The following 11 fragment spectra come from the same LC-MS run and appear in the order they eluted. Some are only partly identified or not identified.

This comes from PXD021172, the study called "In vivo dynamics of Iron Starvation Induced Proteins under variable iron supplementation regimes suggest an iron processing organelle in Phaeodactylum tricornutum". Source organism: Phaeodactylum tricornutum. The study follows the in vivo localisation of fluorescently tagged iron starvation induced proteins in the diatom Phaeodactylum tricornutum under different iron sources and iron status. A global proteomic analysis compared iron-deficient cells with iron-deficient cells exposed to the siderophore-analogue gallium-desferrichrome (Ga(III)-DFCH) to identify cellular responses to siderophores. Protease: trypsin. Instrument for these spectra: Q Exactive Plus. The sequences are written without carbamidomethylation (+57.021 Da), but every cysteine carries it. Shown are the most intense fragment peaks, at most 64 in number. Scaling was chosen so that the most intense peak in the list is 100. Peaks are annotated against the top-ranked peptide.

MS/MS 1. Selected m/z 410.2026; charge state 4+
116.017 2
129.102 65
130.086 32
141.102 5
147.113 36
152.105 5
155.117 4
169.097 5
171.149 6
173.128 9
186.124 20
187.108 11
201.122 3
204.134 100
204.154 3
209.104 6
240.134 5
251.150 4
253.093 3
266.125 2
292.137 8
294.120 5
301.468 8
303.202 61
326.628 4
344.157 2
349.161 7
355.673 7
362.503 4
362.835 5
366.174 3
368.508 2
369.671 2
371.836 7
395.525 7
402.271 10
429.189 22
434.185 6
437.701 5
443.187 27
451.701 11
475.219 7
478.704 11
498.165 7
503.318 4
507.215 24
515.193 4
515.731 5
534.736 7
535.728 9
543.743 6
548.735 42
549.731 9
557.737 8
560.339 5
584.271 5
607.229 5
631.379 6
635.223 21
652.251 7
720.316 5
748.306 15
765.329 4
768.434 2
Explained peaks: no assignments
Likeliest peptide: not identified
Observed mass: 1636.781 Da

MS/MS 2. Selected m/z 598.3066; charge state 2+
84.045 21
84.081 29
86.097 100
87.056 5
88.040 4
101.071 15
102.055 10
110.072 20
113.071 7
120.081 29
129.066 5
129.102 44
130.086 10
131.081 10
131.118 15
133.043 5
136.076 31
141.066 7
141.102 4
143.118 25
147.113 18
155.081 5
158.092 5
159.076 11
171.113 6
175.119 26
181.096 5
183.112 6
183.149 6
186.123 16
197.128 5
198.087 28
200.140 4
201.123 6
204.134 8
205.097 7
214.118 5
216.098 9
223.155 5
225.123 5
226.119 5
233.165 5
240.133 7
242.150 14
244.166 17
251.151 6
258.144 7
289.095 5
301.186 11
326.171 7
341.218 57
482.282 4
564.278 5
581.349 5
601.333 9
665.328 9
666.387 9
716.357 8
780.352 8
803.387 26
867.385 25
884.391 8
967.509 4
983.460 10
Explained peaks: 147.11 is y1 | 244.17 is y2 | 341.22 is y3 | 666.39 is y6 | 242.15 is b2 | 129.10 is y1-H2O | 130.09 is y1-NH3 | 225.12 is b2-NH3 | 326.17 is internal PID | 84.05 is imm. Q-NH3 | 84.08 is imm. K-NH3 | 86.10 is imm. L/I | 88.04 is imm. D | 101.07 is imm. Q | 133.04 is imm. C(cam)
Likeliest peptide: LQQCPIDPPK 65%
Observed mass: 1194.599 Da

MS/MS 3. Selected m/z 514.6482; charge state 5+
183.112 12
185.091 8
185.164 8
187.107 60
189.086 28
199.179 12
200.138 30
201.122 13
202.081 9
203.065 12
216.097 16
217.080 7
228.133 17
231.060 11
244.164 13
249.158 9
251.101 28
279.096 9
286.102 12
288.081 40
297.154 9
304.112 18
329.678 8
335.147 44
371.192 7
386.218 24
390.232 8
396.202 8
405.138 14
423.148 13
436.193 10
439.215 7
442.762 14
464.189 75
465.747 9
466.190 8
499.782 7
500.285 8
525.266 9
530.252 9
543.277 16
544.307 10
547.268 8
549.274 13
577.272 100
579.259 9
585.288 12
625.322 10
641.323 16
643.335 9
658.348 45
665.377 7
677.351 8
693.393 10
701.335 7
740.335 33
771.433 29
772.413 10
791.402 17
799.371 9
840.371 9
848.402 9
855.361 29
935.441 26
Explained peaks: no assignments
Likeliest peptide: no reliable match
Observed mass: 2568.205 Da

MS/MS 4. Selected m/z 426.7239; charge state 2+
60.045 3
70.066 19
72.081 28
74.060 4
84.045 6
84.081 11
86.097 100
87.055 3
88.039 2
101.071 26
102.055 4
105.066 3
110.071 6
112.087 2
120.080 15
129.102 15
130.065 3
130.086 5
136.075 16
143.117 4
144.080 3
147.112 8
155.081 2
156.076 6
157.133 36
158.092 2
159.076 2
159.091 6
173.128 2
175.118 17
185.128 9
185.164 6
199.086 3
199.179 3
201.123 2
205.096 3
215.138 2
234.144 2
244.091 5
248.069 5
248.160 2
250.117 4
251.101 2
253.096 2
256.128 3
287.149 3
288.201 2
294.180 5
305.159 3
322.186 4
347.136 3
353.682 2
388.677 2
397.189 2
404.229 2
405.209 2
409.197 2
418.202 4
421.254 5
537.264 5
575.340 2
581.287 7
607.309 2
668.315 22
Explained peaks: 175.12 is y1 | 322.19 is y2 | 421.25 is y3 | 581.29 is y4 | 668.32 is y5 | 185.13 is b2 | 158.09 is y1-NH3 | 305.16 is y2-NH3 | 404.23 is y3-NH3 | 157.13 is a2 | 173.13 is internal LS-CO | 201.12 is internal LS | 248.07 is internal SC | 347.14 is internal SCV | 60.05 is imm. S | 72.08 is imm. V | 86.10 is imm. L/I | 112.09 is imm. R-NH3 | 120.08 is imm. F
Likeliest peptide: ALSCVFR 85%
Calculated mass: 851.4324 Da; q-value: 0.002; Observed mass: 851.433 Da

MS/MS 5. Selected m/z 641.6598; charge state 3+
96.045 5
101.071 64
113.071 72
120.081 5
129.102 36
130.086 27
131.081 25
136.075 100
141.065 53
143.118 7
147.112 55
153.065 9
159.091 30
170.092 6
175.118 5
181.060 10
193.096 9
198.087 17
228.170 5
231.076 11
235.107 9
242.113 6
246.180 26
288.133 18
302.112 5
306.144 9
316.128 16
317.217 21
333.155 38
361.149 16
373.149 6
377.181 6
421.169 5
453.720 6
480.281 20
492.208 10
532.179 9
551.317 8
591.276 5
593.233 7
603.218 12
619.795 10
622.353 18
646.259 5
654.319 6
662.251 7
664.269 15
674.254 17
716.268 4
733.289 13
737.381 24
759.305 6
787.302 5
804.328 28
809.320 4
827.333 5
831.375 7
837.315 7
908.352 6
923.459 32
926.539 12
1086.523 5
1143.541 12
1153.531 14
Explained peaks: no assignments
Likeliest peptide: unidentified
Observed mass: 1921.958 Da

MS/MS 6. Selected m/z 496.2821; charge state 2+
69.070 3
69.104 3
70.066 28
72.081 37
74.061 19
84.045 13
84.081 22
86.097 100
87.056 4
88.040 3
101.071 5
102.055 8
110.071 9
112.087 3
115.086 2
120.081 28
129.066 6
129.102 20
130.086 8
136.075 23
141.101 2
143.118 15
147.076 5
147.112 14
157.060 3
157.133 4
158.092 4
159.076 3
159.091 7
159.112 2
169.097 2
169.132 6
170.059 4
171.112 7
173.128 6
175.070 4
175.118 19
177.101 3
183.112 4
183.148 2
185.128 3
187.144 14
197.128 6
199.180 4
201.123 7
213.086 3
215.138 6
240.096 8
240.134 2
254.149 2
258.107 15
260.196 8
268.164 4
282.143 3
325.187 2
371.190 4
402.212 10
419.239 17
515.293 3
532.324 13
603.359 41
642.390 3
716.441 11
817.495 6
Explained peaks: no assignments
Likeliest peptide: unassigned
Observed mass: 990.550 Da

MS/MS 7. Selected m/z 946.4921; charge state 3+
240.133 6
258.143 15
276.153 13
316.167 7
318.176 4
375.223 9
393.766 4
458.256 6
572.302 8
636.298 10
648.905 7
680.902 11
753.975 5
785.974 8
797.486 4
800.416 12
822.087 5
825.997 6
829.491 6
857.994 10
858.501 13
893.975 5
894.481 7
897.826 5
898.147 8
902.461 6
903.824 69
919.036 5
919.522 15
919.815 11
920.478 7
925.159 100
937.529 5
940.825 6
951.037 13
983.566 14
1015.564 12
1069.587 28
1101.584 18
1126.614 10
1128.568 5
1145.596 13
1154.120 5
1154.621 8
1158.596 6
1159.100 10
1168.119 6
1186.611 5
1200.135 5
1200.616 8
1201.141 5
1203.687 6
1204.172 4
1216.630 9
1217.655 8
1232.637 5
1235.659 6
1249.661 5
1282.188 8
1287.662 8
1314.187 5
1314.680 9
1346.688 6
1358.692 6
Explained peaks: no assignments
Likeliest peptide: unassigned
Observed mass: 2836.454 Da

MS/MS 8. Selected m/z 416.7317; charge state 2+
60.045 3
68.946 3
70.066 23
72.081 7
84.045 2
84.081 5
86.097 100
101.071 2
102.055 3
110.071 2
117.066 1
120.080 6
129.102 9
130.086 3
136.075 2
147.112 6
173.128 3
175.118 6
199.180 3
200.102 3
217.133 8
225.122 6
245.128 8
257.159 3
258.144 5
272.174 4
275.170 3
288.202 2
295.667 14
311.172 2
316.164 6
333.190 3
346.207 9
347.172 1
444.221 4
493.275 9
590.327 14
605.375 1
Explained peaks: 147.11 is y1 | 275.17 is y2 | 346.21 is y3 | 493.28 is y4 | 590.33 is y5 | 295.67 is y5 2+ | 129.10 is y1-H2O | 130.09 is y1-NH3 | 257.16 is y2-H2O | 258.14 is y2-NH3 | 225.12 is b2-H2O | 102.06 is a1 | 200.10 is internal AQ | 217.13 is internal PF-CO | 245.13 is internal PF | 316.16 is internal PFA | 347.17 is internal FAQ | 444.22 is internal PFAQ | 60.05 is imm. S | 70.07 is imm. P | 84.05 is imm. Q-NH3 | 84.08 is imm. K-NH3 | 86.10 is imm. L/I | 101.07 is imm. Q | 120.08 is imm. F
Likeliest peptide: [Acetyl]-SLPFAQK 95%
Calculated mass: 831.4491 Da; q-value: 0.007; Observed mass: 831.449 Da

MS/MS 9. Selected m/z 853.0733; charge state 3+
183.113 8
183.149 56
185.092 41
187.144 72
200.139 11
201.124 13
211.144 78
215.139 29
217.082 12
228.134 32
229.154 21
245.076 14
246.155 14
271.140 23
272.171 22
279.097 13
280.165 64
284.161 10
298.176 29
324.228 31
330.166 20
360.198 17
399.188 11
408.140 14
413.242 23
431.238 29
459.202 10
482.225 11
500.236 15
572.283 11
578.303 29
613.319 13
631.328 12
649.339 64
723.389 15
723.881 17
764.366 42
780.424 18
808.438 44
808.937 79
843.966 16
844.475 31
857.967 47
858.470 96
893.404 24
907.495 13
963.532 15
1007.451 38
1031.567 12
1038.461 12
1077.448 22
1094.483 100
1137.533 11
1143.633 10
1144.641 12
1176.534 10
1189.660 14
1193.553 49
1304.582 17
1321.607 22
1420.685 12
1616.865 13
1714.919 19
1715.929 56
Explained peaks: no assignments
Likeliest peptide: unassigned
Observed mass: 2556.198 Da

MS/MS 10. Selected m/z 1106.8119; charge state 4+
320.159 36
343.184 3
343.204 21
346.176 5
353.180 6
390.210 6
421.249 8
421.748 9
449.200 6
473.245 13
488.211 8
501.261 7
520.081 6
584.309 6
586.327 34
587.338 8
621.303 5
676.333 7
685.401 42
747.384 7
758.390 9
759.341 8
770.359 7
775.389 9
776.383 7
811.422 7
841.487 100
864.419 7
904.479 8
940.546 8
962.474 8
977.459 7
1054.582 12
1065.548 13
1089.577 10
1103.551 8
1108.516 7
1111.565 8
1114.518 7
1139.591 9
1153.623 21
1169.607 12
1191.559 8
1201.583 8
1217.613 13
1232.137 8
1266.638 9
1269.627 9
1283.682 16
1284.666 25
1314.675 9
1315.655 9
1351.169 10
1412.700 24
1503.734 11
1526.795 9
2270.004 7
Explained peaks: no assignments
Likeliest peptide: not identified
Observed mass: 4423.218 Da

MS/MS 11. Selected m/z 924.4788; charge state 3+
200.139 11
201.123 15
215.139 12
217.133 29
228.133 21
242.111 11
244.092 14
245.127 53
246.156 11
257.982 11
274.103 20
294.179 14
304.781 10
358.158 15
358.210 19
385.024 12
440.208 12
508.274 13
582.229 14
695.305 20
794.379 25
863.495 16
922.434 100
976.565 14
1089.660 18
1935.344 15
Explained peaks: no assignments
Likeliest peptide: no reliable match
Observed mass: 2770.415 Da